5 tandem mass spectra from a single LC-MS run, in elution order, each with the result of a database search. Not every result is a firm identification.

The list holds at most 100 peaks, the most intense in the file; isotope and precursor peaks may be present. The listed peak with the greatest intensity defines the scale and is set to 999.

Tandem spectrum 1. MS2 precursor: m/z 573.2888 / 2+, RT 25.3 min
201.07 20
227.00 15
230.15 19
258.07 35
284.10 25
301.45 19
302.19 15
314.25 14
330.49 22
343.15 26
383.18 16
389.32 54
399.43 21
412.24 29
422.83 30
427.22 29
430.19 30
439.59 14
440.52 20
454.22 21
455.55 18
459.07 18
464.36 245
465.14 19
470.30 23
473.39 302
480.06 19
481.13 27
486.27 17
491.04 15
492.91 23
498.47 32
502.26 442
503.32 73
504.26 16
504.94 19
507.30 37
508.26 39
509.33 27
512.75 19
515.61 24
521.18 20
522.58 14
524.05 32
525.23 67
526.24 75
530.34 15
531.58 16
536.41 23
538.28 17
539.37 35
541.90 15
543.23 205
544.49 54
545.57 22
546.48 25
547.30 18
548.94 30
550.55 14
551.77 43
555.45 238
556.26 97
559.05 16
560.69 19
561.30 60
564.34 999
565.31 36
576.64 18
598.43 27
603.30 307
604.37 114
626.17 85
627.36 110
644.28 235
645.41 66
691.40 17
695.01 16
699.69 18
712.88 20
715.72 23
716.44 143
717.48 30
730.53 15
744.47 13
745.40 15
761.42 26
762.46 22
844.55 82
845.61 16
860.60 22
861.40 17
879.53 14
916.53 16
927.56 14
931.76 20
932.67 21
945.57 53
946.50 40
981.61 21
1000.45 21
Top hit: GE[+14.0157]TQLTPEEK, good, 90%
Intensity explained: 66%
Assigned peaks:
* 201.07 = b2+
* 258.07 = y2-H2O+
* 284.10 = b3-H2O+
* 412.24 = b4-H2O+
* 430.19 = b4+
* 464.36 = y8-H2O++
* 473.39 = y8++
* 502.26 = y4+
* 503.32 = y4+ iso1
* 525.23 = b5-H2O+
* 526.24 = b5-NH3+
* 543.23 = b5+
* 564.34 = parent-H2O++
* 603.30 = y5+
* 604.37 = y5+ iso1
* 626.17 = b6-H2O+
* 627.36 = b6-NH3+
* 644.28 = b6+
* 645.41 = b6+ iso1
* 716.44 = y6+
* 717.48 = y6+ iso1
* 844.55 = y7+
* 845.61 = y7+ iso1
* 945.57 = y8+
* 946.50 = y8+ iso1

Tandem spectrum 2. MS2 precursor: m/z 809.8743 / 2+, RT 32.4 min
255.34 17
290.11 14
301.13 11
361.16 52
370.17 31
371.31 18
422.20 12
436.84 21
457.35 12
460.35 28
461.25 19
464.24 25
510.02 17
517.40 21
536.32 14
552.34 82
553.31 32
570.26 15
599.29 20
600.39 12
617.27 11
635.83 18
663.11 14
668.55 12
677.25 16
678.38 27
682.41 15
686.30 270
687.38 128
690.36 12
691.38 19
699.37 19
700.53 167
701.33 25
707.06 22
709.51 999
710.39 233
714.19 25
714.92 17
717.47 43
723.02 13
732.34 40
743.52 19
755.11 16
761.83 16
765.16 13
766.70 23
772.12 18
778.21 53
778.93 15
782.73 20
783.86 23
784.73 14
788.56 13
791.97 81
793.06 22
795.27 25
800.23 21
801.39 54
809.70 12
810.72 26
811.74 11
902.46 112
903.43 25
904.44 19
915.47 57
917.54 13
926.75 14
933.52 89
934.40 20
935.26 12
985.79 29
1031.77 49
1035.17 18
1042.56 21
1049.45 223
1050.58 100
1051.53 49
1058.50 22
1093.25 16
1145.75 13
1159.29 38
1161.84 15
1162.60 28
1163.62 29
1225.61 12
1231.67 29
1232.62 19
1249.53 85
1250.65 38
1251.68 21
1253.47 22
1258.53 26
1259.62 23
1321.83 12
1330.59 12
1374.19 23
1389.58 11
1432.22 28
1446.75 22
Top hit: SNPASIM[+15.9949]TDPEVADR, firm, 99%
Intensity explained: 59%
Assigned peaks:
* 361.16 = y3+
* 370.17 = b4+
* 460.35 = y4+
* 552.34 = b6-H2O+
* 686.30 = y6+
* 687.38 = y6+ iso1
* 700.53 = y13-H2O++
* 709.51 = y13++
* 717.47 = b7+
* 902.46 = y8+
* 903.43 = y8+ iso1
* 915.47 = b9-H2O+
* 933.52 = b9+
* 934.40 = b9+ iso1
* 1049.45 = y9+
* 1050.58 = y9+ iso1
* 1162.60 = y10+
* 1231.67 = y11-H2O+
* 1249.53 = y11+
* 1250.65 = y11+ iso1
* 1258.53 = b12+
* 1259.62 = b12+ iso1

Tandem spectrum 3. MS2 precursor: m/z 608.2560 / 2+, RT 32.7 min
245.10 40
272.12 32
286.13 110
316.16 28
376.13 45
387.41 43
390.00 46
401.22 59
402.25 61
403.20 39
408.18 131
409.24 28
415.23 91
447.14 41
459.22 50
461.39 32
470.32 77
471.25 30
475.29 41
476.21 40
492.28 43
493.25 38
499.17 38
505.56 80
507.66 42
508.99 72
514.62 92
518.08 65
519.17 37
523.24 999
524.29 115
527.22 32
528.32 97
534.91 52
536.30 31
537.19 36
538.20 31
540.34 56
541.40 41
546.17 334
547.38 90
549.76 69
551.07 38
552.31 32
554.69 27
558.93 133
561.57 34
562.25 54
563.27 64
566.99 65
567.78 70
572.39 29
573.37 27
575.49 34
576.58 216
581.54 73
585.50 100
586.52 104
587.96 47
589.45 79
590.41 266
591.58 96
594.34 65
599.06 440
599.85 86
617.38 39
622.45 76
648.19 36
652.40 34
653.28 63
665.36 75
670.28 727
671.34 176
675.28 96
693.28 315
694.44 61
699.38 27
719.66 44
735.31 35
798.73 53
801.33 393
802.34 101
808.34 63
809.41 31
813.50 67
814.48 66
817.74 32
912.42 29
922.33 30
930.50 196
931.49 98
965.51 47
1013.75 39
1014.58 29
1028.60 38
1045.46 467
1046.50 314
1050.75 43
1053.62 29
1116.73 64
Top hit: VADEMFN[+0.9840]NM[+15.9949]K, good, 95%
Intensity explained: 58%
Assigned peaks:
* 286.13 = b3+
* 408.18 = y3+
* 409.24 = y3+ iso1
* 415.23 = b4+
* 523.24 = y4+
* 524.29 = y4+ iso1
* 528.32 = b5-H2O+
* 546.17 = b5+
* 558.93 = y9++
* 599.06 = parent-H2O++
* 653.28 = y5-NH3+
* 670.28 = y5+
* 671.34 = y5+ iso1
* 675.28 = b6-H2O+
* 693.28 = b6+
* 694.44 = b6+ iso1
* 801.33 = y6+
* 802.34 = y6+ iso1
* 808.34 = b7+
* 809.41 = b7+ iso1
* 912.42 = y7-H2O+
* 922.33 = b8+
* 930.50 = y7+
* 931.49 = y7+ iso1
* 1045.46 = y8+
* 1046.50 = y8+ iso1

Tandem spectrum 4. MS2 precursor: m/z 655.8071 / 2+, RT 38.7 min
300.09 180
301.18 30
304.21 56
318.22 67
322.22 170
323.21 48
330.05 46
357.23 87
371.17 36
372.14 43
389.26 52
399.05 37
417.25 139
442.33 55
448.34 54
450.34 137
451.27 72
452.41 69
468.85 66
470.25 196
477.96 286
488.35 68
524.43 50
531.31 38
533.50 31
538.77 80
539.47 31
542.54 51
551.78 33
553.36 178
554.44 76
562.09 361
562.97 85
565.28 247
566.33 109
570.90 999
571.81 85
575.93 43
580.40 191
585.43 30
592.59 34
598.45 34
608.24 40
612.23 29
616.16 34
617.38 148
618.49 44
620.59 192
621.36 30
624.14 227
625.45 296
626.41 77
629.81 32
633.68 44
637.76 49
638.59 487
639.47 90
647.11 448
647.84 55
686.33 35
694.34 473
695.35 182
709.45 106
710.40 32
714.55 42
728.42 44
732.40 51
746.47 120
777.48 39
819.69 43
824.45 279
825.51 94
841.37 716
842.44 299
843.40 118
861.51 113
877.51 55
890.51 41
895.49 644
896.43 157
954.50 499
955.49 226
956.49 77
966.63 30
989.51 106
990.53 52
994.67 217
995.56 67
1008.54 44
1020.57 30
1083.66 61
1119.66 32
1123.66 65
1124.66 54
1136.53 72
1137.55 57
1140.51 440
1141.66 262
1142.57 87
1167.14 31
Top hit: AVGELM[+15.9949]EN[+0.9840]QFR, good, 85%; else AVGELM[+15.9949]ENQ[+0.9840]FR, speculative, 10%
Intensity explained: 51%
Assigned peaks under the best match:
* 304.21 = y2-H2O+
* 322.22 = y2+
* 357.23 = b4+
* 442.33 = a5+
* 450.34 = y3+
* 470.25 = b5+
* 477.96 = y7++
* 565.28 = y4+
* 566.33 = y4+ iso1
* 570.90 = y9++
* 617.38 = b6+
* 618.49 = b6+ iso1
* 620.59 = y10++
* 647.11 = parent-H2O++
* 694.34 = y5+
* 695.35 = y5+ iso1
* 728.42 = b7-H2O+
* 746.47 = b7+
* 841.37 = y6+
* 842.44 = y6+ iso1
* 861.51 = b8+
* 954.50 = y7+
* 955.49 = y7+ iso1
* 989.51 = b9+
* 990.53 = b9+ iso1
* 1136.53 = b10+
* 1137.55 = b10+ iso1
* 1140.51 = y9+
* 1141.66 = y9+ iso1

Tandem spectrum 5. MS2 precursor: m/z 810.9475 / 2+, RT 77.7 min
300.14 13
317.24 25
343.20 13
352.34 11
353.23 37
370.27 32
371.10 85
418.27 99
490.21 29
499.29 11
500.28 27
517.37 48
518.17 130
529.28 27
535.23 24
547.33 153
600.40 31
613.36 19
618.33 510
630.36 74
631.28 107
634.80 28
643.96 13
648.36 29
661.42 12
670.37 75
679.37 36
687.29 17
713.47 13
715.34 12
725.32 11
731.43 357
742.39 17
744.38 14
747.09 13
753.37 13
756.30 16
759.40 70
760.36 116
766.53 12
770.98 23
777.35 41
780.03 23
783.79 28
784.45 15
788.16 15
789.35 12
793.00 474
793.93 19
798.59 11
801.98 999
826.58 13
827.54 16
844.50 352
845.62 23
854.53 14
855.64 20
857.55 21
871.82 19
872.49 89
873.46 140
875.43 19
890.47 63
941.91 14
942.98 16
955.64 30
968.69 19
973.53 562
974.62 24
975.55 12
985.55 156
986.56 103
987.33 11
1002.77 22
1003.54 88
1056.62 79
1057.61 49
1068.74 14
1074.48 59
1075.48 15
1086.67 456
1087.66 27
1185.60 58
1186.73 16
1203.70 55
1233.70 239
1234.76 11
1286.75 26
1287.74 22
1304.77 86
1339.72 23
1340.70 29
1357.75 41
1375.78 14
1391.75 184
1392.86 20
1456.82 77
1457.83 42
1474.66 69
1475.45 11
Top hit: unknown

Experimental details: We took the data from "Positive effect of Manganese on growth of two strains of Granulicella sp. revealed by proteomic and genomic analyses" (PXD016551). The material is from Granulicella sp. The proteins underwent trypsin digestion. Setup: LTQ Orbitrap Velos, CID. Expect fragment mass errors of up to 0.5 m/z.